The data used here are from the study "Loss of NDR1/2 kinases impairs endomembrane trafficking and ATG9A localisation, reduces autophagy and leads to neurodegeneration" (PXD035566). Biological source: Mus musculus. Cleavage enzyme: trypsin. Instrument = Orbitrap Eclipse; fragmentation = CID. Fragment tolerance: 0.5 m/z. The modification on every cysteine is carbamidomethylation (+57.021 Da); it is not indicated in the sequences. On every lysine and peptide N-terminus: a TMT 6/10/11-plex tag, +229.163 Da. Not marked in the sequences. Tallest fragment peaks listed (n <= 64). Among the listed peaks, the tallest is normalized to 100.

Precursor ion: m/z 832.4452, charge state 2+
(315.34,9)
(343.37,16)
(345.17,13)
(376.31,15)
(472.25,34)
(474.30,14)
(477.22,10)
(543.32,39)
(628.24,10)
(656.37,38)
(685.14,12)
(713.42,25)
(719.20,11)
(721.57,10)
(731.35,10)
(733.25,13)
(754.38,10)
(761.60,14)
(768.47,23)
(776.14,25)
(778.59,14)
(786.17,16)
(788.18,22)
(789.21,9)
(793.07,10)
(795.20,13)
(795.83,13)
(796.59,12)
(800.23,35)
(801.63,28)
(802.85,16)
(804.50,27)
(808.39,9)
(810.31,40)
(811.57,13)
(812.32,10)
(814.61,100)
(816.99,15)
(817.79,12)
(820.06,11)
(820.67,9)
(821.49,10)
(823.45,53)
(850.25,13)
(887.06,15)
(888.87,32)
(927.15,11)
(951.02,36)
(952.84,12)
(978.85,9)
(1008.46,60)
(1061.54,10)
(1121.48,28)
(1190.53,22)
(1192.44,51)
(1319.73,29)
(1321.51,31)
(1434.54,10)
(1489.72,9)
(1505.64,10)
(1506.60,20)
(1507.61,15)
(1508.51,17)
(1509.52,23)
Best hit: LEALGTGW(+3.99)EELGR [strong, 90%]
Mass error: -1.3 ppm
Bonds covered: 10 of 12
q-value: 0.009
From protein: Spectrin beta chain (Sptbn2, Q68FG2)
Residues: 1147-1159
Protein's organism: Mus musculus
Order not shown by the fragments: G7-W8, L11-G12
What each peak is: a1+ at 315.34, b1+ at 343.37, y3+ at 345.17, b2+ at 472.25, y4+ at 474.30, b3+ at 543.32, a4+ at 628.24, b4+ at 656.37, b5+ at 713.42, b6+ at 814.61, parent-H2O++ at 823.45, y7+ at 850.25, y9+ at 1008.46, b8+ at 1061.54, y10+ at 1121.48, b9+ at 1190.53, y11+ at 1192.44, b10+ at 1319.73, y12+ at 1321.51, b12+ at 1489.72